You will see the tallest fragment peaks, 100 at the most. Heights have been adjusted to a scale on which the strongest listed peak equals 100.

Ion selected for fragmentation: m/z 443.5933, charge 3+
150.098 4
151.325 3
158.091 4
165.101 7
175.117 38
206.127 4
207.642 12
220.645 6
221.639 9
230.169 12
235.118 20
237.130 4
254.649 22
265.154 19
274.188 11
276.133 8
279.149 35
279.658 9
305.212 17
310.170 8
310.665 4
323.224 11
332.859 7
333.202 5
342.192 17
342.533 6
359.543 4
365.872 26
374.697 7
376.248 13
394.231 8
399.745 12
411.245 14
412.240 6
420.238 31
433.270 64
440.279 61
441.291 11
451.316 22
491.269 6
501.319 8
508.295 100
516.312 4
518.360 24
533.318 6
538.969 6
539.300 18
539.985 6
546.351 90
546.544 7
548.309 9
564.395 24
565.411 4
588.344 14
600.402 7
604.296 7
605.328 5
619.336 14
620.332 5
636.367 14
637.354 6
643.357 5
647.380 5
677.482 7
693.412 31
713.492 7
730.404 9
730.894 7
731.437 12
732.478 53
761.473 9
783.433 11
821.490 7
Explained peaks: 175.117 (y1), 274.188 (y2), 411.245 (y3), 206.127 (y3++), 508.295 (y4), 254.649 (y4++), 636.367 (y5), 783.433 (y6), 376.248 (b1), 433.270 (b2), 546.351 (b3), 693.412 (b4), 821.490 (b5), 158.091 (y1-NH3), 491.269 (y4-NH3), 619.336 (y5-NH3), 310.170 (y5-NH3++), 518.360 (a3), 235.118 (int PH), 276.133 (int FQ), 305.212 (cleaved tag)
Matches:
#1 (+304.21)-AGIFQPHVR 0.99
Modifications: a TMTpro tag on the N-terminus
Molecular formula: C55[13C]7H98N16[15N]2O14
Theoretical neutral mass: 1327.7685 Da
Precursor mass error: -7.9 ppm
Matched intensity: 46%
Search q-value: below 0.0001
Species: Homo sapiens

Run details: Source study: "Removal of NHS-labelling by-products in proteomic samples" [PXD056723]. The study covers Homo sapiens and Bos taurus. Experimental condition: strain: Expi293; material: cell line tryptic peptides; treatment: Tris quench. The protein sample was treated with trypsin for digestion. The instrument was Orbitrap Ascend, and the fragmentation method was HCD.